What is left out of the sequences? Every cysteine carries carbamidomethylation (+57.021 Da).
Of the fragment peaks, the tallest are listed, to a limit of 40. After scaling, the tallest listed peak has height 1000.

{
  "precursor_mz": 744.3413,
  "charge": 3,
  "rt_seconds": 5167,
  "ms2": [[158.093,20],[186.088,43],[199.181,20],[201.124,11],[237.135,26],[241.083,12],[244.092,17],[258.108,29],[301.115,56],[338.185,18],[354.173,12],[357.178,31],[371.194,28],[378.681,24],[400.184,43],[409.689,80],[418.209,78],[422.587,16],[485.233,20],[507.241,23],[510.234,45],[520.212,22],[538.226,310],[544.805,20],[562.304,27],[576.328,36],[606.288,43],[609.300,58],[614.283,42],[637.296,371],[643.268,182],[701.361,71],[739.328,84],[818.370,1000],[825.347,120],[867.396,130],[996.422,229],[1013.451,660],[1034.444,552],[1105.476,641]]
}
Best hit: NADVNELQEIASEPDSTHVY
Confidence: 99%
Competing matches: -
Monoisotopic mass: 2230.0026 Da; Mass error: -0.2 ppm; Explained intensity: 87%; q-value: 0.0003; Protein match: Collagen alpha-1(XIV) chain (COL14A1, Q05707); Organism: Homo sapiens; Cleavage: one end was not made by the enzyme
Assigned peaks:
* 158.093 = a2
* 186.088 = b2
* 237.135 = internal HV
* 244.092 = internal NE
* 258.108 = internal QE
* 301.115 = b3
* 338.185 = internal THV
* 357.178 = internal NEL
* 371.194 = internal ELQ
* 400.184 = b4
* 409.689 = y7++
* 418.209 = y3
* 485.233 = internal NELQ
* 538.226 = internal PDSTH
* 606.288 = y5
* 637.296 = internal PDSTHV
* 643.268 = b6
* 739.328 = b7-NH3
* 818.370 = y7
* 996.422 = b9-NH3
* 1013.451 = b9
* 1034.444 = y9
* 1105.476 = y10

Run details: Source organism: Homo sapiens. Sample details: clinical group: ovarian cancer metastasis; extract: ECM enrichment, urea solubilization, trypsin digest. Digest: trypsin. The measurements were made on Q Exactive.